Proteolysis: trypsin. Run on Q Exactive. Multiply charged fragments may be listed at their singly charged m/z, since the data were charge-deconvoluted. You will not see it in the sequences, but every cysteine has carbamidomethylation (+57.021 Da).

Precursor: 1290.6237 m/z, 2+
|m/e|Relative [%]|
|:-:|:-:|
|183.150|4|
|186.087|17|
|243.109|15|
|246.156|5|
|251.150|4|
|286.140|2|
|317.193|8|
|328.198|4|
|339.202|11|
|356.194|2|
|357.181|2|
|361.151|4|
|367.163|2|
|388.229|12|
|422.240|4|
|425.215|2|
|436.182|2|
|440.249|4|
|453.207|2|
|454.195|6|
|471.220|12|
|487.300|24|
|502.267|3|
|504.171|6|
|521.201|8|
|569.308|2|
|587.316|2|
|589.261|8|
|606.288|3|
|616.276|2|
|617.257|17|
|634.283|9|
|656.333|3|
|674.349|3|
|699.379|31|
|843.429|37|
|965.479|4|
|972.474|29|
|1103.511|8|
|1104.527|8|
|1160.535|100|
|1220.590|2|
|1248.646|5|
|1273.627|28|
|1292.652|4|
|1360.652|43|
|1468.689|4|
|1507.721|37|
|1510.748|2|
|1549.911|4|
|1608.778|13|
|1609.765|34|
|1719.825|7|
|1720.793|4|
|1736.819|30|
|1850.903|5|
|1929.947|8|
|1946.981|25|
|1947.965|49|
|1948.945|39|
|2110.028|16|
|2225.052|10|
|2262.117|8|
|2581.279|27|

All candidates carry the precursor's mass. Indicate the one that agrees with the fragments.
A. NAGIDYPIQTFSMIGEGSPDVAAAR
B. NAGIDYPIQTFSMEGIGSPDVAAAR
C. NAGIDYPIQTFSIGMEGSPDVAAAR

Option C.

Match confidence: confident
Assignments: y12 = 1160.535 | y14 = 1360.652 | y9 = 843.429 | y15 = 1507.721 | y7 = 699.379 | y17 = 1736.819 | b9 = 972.474 | y13 = 1273.627 | y19 = 1946.981 | y5 = 487.300 | b6-NH3 = 617.257 | b2 = 186.087 | y20 = 2110.028 | b3 = 243.109 | b15 = 1608.778 | b5 = 471.220 | y4 = 388.229 | PIQ internal = 339.202 | y21 = 2225.052 | b6 = 634.283 | y19-NH3 = 1929.947 | y3 = 317.193 | y21-NH3 2+ = 1104.527 | y11 = 1103.511 | b16-H2O = 1719.825 | b5-NH3 = 454.195 | y2 = 246.156 | b16-NH3 = 1720.793 | y19-NH3 2+ = 965.479 | a4 = 328.198 | PIQT internal = 440.249 | a6 = 606.288 | PIQTFS internal = 674.349 | YPIQ internal = 502.267 | PIQTF internal = 587.316 | b5-H2O = 453.207 | b11 = 1220.590 | b6-H2O = 616.276 | b4 = 356.194 | GID internal = 286.140